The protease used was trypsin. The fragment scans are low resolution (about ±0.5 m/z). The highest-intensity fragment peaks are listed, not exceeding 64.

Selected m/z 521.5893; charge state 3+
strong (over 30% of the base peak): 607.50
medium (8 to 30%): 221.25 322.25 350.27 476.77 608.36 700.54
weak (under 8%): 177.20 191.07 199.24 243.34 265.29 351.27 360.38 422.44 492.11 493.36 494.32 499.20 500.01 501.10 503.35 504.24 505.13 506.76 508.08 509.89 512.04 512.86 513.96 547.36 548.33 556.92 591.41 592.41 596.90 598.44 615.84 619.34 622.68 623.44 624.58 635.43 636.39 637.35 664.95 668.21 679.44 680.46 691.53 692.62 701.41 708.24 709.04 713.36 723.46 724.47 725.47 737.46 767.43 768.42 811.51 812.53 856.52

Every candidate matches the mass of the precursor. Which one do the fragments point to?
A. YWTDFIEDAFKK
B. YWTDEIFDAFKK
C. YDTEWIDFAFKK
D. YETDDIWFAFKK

A.

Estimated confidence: very strong
What each peak is:
mz,ion
493.36,y4
737.46,y6
556.92,y9++
607.50,y10++
700.54,y11++
350.27,b2
713.36,b5
322.25,a2
351.27,b2 isotope